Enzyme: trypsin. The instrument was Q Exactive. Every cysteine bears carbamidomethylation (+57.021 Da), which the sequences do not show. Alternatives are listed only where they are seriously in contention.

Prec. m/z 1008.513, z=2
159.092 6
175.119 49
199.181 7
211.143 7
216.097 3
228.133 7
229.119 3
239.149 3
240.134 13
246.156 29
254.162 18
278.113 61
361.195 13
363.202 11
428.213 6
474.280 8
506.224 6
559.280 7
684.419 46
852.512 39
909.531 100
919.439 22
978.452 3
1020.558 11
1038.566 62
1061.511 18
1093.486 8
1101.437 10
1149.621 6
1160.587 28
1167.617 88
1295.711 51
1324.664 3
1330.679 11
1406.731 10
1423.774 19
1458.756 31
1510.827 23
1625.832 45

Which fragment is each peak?
159.09 -> W immonium, 175.12 -> y1, 211.14 -> internal-PL, 216.10 -> internal-SQ, 229.12 -> internal-ID, 278.11 -> b3, 361.20 -> y2, 474.28 -> y3, 506.22 -> b5, 684.42 -> y5, 852.51 -> y7, 909.53 -> y8, 978.45 -> b9, 1020.56 -> y9-H2O, 1038.57 -> y9, 1167.62 -> y10, 1295.71 -> y11, 1406.73 -> y12-NH3, 1423.77 -> y12, 1625.83 -> y14

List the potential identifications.
GGYIDSQKEEGPAPLLWR (very strong, 99%)

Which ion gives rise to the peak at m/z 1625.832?
What appears at m/z 1625.832 is y14, namely the last 14 residues (DSQKEEGPAPLLWR), charge 1+.

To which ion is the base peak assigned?
Ion: y8. m/z: 909.531. Corresponds to the last 8 residues (GPAPLLWR), charge 1+.

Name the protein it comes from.
Spatacsin carboxy-terminus protein (At4g39420, F4JW20), residues 2768 to 2785; number of other genes with the same peptide: 4.

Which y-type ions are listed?
y1, y2, y3, y5, y7, y8, y9, y10, y11, y12 and y14.